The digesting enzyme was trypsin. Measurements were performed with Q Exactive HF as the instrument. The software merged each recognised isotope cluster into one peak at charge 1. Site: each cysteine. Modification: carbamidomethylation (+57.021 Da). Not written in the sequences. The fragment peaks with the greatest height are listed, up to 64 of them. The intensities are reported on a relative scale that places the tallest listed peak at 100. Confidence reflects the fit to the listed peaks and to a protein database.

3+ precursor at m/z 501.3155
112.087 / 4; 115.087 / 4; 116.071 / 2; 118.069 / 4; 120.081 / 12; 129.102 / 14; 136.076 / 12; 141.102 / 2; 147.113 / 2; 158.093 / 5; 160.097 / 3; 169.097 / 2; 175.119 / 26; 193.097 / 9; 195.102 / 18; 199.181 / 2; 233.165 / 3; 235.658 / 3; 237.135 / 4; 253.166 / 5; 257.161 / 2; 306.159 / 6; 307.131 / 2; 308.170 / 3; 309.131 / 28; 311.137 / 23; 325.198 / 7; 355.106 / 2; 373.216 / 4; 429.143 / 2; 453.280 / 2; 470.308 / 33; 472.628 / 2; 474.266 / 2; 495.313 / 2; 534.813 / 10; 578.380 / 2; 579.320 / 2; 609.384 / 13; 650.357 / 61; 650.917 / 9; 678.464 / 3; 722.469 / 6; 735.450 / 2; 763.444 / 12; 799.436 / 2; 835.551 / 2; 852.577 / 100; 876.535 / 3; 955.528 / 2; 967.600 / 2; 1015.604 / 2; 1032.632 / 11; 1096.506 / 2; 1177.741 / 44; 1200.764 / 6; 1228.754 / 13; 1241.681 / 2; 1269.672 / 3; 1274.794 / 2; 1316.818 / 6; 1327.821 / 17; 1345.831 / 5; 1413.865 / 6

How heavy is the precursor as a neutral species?
1500.925 Da [(m/z − 1.00728) × 3].

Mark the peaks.
imm. R-NH3 (112.09), a2 (141.10), y1-NH3 (158.09), b2 (169.10), y1 (175.12), y4++ (235.66), y2-NH3 (257.16), b3-NH3 (308.17), b3 (325.20), y4-NH3 (453.28), y4 (470.31), prec-H2O+++ (495.31), y5-NH3 (609.38), b6 (650.36), y6-NH3 (722.47), a7 (735.45), b7 (763.44), y7-NH3 (835.55), y7 (852.58), b8 (876.54), y8 (967.60), b9-NH3 (1015.60), b9 (1032.63), y10 (1177.74), a11 (1200.76), b11 (1228.75), y11-NH3 (1316.82), b12 (1327.82), y12-NH3 (1413.87)

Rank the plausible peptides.
APRPLDLLRPVVR
Probability correct: 99%
Alternatives: none

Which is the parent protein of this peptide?
Large ribosomal subunit protein eL13A (RPL13A, Q12690), residues 47 to 59 (other genes whose proteins hold it: 1).

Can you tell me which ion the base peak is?
The m/z 852.577 peak is y7, meaning the last 7 residues (LLRPVVR), charge 1+.

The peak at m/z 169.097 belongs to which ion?
m/z: 169.097 | Ion: b2 | Description: the first 2 residues (AP), charge 1+